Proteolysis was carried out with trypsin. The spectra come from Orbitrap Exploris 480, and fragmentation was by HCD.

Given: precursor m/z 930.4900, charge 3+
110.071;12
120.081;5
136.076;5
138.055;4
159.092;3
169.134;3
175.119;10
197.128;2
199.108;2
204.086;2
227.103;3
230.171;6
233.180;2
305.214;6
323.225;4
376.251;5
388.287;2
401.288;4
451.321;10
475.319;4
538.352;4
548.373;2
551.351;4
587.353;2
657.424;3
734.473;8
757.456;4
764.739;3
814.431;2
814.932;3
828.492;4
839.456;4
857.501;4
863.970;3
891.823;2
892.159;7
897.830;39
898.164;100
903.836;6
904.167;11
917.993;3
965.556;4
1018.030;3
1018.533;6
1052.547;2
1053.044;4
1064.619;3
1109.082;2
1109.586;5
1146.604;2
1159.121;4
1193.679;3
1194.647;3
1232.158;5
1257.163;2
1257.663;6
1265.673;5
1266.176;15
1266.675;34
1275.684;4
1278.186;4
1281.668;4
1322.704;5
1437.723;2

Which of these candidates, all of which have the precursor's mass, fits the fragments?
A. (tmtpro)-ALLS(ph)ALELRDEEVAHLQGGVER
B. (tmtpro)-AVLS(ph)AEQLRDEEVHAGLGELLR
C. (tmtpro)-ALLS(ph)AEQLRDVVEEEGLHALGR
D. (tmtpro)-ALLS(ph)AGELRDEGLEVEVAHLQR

Best fit: B
Matches among the b and y ions: 2 for A, 13 for B, 2 for C and 3 for D.

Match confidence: very high
Annotation: 175.119 -> y1; 401.288 -> y3; 587.353 -> y5; 757.456 -> y7; 828.492 -> y8; 965.556 -> y9; 1064.619 -> y10; 1322.704 -> y12; 1437.723 -> y13; 917.993 -> y16++; 1018.030 -> y18++; 376.251 -> b1; 475.319 -> b2; 1052.547 -> y19-H3PO4++; 1109.082 -> y20-H3PO4++; 657.424 -> b4-H3PO4; 857.501 -> b6-H3PO4; 814.431 -> b12-H3PO4++; 863.970 -> b13-H3PO4++; 897.830 -> prec-H3PO4+++; 110.071 -> imm H; 305.214 -> cleaved tag; 814.932 -> b12-H3PO4++ iso1; 898.164 -> prec-H3PO4+++ iso1; 1018.533 -> y18++ iso1; 1053.044 -> y19-H3PO4++ iso1; 1109.586 -> y20-H3PO4++ iso1